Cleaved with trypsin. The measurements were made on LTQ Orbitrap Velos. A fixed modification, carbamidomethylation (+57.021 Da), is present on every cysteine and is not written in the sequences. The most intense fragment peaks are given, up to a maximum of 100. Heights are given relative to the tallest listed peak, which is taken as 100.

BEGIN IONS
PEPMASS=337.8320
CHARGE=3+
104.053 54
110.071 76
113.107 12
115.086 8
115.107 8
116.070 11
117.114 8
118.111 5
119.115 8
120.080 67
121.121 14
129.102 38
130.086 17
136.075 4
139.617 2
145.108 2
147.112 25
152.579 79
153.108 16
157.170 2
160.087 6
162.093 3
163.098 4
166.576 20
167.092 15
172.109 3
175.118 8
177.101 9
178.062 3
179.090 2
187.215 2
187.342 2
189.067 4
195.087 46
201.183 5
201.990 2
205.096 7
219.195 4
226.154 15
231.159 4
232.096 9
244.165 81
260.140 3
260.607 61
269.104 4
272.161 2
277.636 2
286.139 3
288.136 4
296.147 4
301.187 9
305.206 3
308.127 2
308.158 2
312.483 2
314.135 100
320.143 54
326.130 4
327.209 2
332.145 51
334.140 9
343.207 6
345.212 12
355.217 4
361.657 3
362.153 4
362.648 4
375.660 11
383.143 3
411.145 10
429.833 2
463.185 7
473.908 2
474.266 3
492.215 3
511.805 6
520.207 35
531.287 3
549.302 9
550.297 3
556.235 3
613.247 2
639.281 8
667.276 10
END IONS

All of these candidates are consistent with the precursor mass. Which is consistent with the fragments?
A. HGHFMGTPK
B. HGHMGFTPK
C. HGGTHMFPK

B, namely HGHMGFTPK. Matched b and y fragment ions: 8 for A, 13 for B and 3 for C.

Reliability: confident, 99%
Peak identities: imm(M) (104.053), imm(H) (110.071), imm(F) (120.080), y1-H2O+ (129.102), y1-NH3+ (130.086), y1+ (147.112), b3++ (166.576), a2+ (167.092), int. GF-CO (177.101), int. MG (189.067), b2+ (195.087), int. GF (205.096), y2-H2O+ (226.154), b4++ (232.096), y2+ (244.165), b5++ (260.607), int. HM (269.104), b3-H2O+ (314.135), b3+ (332.145), b6++ (334.140), y3+ (345.212), b7-H2O++ (375.660), b4+ (463.185), y4-H2O+ (474.266), a5+ (492.215), b5+ (520.207), y5-H2O+ (531.287), y5+ (549.302), a6+ (639.281), b6+ (667.276)